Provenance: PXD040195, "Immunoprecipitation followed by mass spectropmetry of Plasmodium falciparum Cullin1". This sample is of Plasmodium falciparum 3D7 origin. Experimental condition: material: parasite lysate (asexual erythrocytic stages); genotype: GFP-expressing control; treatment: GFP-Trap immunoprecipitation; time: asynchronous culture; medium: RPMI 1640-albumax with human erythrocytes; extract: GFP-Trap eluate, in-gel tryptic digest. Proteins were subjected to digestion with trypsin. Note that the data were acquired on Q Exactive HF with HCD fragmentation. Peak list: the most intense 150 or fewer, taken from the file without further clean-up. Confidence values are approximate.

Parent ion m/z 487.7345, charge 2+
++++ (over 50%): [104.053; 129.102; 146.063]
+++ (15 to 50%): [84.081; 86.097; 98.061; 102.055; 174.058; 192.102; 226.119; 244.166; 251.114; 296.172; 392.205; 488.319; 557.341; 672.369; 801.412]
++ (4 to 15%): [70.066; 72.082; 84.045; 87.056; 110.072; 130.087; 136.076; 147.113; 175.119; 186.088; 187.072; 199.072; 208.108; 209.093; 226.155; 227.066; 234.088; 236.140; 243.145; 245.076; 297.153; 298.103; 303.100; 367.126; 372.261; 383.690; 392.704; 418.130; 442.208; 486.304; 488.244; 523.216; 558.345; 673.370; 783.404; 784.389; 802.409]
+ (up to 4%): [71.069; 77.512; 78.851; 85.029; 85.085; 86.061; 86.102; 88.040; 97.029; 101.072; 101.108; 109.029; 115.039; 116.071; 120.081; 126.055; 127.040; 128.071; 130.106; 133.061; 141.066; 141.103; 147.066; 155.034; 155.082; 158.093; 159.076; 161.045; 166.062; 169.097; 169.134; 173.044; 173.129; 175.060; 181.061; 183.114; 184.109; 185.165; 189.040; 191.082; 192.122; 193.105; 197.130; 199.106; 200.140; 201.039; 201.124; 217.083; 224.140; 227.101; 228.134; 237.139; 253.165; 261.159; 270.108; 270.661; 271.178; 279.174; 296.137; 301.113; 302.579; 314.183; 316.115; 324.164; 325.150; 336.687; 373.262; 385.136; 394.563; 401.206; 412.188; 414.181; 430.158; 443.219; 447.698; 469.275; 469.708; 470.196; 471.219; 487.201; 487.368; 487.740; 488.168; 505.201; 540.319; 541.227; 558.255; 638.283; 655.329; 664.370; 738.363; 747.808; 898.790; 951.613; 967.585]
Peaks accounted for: y1 +K (147.113), y2 +P (244.166), y3 +K (372.261), y5 +AN (557.341), y5^2 (279.174), y6 +D (672.369), y6^2 (336.687), y7 +E (801.412), y7^2 (401.206), b1 +[Acetyl]-M (174.058), b2 +E (303.100), b3 +D (418.130), y1-H2O (129.102), y1-NH3 (130.087), y2-H2O (226.155), y4-NH3 (469.275), y5-NH3 (540.319), y5-NH3^2 (270.661), y7-H2O (783.404), y7-NH3 (784.389), y7-H2O^2 (392.205), a1 (146.063), int AN-CO (158.093), int DA-CO (159.076), int AN (186.088), int DA (187.072), int ED-CO (217.083), int ED-H2O (227.066), int NK (243.145), int ED (245.076), int EDA-H2O (298.103), int DAN (301.113), int ANK (314.183), int EDA (316.115), int EDAN (430.158), immonium P (70.066), immonium E-H2O (84.045), immonium K-NH3 (84.081), immonium N (87.056), immonium D (88.040), immonium K (101.108), immonium E (102.055), immonium M (104.053), immonium P+i (71.069), immonium K-NH3+i (85.085), y1-H2O+i (130.106), a1+i (147.066), b1+i (175.060), y3+i (373.262), y7-H2O^2+i (392.704), y5+i (558.345), y6+i (673.370), y7+i (802.409)
Top candidate: [Acetyl]-MEDANKPK (99%)
Modifications: acetylation on the N-terminus; Theoretical neutral mass: 973.4539 Da; Precursor error: +0.6 ppm; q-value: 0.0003; Organism: Plasmodium falciparum; Residues the ladder does not order: A4-N5